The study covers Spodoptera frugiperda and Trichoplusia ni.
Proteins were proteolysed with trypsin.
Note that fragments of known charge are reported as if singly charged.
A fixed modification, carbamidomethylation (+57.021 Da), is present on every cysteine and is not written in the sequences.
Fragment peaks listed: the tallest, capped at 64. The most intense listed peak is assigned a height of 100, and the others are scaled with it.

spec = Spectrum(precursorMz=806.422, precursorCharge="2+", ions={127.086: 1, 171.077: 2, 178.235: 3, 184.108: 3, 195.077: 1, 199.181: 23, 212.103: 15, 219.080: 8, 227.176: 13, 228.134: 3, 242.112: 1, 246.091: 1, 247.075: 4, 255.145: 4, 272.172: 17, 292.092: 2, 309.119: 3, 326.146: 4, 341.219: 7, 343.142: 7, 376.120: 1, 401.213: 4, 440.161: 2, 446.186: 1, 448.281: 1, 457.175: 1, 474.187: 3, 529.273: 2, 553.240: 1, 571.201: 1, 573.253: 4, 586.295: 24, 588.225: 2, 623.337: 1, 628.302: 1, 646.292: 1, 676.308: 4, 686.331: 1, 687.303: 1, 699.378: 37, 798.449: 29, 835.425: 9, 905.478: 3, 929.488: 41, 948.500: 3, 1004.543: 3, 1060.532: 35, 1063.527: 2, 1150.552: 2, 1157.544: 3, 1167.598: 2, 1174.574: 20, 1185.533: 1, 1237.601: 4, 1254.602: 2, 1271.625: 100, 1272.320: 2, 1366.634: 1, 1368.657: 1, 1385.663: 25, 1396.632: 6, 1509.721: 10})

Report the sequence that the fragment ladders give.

For the precursor at m/z 806.422 in charge state 2+, the neutral mass is 1610.829 Da.

y ions, from the C-terminus, starting at water plus a proton (19.018):
y2 272.172: +253.154 = a gap that may be P + R (this step gives no order)
y3 401.213: +129.041 = E
y4 529.273: +128.060 = Q
y5 586.295: +57.022 = G
y6 699.378: +113.083 = L/I
y7 798.449: +99.071 = V
y8 929.488: +131.039 = M
y9 1060.532: +131.044 = M
y10 1174.574: +114.042 = N
y11 1271.625: +97.051 = P
y12 1385.663: +114.038 = N
Spacing between the final y ion and MH+: 226.17 = maybe L/I + L/I

b-ion ladder, read starting at the N-terminus, from a single proton (1.007):
b2 227.176: +226.169 = maybe L/I + L/I
b3 341.219: +114.043 = N

What the steps support is <gap 226.169>NPNMMVLGQE<gap 253.154>; they leave the rest open. I and L are not distinguished.

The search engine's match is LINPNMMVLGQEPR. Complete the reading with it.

The gap of 226.169 is LI, calculated 226.168.
The gap of 253.154 is PR, calculated 253.154.
Total: 1610.827 Da calculated, 1610.829 Da from the precursor.

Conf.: 0.99
Fragment matches: 184.108 = int. NP-CO | 199.181 = a2+ | 212.103 = int. NP | 227.176 = b2+ | 228.134 = int. IN | 246.091 = int. NM | 255.145 = y2-NH3+ | 272.172 = y2+ | 326.146 = int. NPN | 341.219 = b3+ | 343.142 = int. PNM | 401.213 = y3+ | 474.187 = int. PNMM | 529.273 = y4+ | 573.253 = int. PNMMV | 586.295 = y5+ | 699.378 = y6+ | 798.449 = y7+ | 929.488 = y8+ | 1060.532 = y9+ | 1157.544 = y10-NH3+ | 1174.574 = y10+ | 1254.602 = y11-NH3+ | 1271.625 = y11+ | 1385.663 = y12+